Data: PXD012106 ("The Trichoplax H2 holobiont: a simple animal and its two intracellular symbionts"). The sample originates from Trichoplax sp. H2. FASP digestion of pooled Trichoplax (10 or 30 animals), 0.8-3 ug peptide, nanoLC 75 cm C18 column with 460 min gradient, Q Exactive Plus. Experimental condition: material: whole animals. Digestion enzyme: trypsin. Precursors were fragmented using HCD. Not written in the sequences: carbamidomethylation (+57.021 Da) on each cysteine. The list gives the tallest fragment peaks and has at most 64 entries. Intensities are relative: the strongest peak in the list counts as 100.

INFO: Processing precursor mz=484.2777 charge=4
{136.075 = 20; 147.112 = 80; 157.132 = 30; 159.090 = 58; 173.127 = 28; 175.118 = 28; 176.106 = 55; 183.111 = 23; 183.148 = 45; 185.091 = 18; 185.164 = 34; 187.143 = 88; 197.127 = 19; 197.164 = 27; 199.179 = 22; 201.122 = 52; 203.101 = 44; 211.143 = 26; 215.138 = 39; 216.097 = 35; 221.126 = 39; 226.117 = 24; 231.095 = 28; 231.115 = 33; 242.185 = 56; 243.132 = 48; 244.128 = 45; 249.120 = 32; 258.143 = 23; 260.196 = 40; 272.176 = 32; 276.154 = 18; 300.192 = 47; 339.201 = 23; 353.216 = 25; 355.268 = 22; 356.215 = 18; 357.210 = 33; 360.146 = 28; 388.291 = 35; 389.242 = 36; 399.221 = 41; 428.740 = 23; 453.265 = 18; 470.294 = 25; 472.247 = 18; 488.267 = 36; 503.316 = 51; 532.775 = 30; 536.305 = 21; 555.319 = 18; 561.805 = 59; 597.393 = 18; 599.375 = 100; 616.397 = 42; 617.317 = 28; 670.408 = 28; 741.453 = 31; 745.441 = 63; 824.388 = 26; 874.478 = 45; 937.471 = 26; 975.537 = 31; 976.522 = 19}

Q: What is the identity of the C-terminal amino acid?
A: Lysine (K).

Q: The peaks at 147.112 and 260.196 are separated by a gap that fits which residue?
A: Peak-to-peak difference 113.084; matches leucine or isoleucine (L/I), residue mass 113.084.

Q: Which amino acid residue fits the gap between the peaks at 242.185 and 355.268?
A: Here the gap is 113.083, a match for leucine or isoleucine (L/I) with its residue mass of 113.084.

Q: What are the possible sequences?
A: LKIEISQFTEEIDKIK
Certainty: 0.99

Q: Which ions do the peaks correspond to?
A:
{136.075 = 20 [none]; 147.112 = 80 [y1]; 157.132 = 30 [none]; 159.090 = 58 [none]; 173.127 = 28 [none]; 175.118 = 28 [none]; 176.106 = 55 [none]; 183.111 = 23 [none]; 183.148 = 45 [none]; 185.091 = 18 [none]; 185.164 = 34 [none]; 187.143 = 88 [none]; 197.127 = 19 [none]; 197.164 = 27 [none]; 199.179 = 22 [none]; 201.122 = 52 [none]; 203.101 = 44 [none]; 211.143 = 26 [none]; 215.138 = 39 [none]; 216.097 = 35 [none]; 221.126 = 39 [none]; 226.117 = 24 [none]; 231.095 = 28 [none]; 231.115 = 33 [none]; 242.185 = 56 [b2]; 243.132 = 48 [none]; 244.128 = 45 [none]; 249.120 = 32 [none]; 258.143 = 23 [none]; 260.196 = 40 [y2]; 272.176 = 32 [none]; 276.154 = 18 [none]; 300.192 = 47 [y5-NH3 2+]; 339.201 = 23 [none]; 353.216 = 25 [none]; 355.268 = 22 [b3]; 356.215 = 18 [IEI internal]; 357.210 = 33 [IDK internal]; 360.146 = 28 [none]; 388.291 = 35 [y3]; 389.242 = 36 [none]; 399.221 = 41 [none]; 428.740 = 23 [y7-H2O 2+]; 453.265 = 18 [none]; 470.294 = 25 [IDKI internal]; 472.247 = 18 [none]; 488.267 = 36 [y8 2+]; 503.316 = 51 [y4]; 532.775 = 30 [none]; 536.305 = 21 [none]; 555.319 = 18 [none]; 561.805 = 59 [y9 2+]; 597.393 = 18 [b5]; 599.375 = 100 [y5-NH3]; 616.397 = 42 [y5]; 617.317 = 28 [y10-NH3 2+]; 670.408 = 28 [none]; 741.453 = 31 [none]; 745.441 = 63 [y6]; 824.388 = 26 [none]; 874.478 = 45 [y7]; 937.471 = 26 [none]; 975.537 = 31 [y8]; 976.522 = 19 [none]}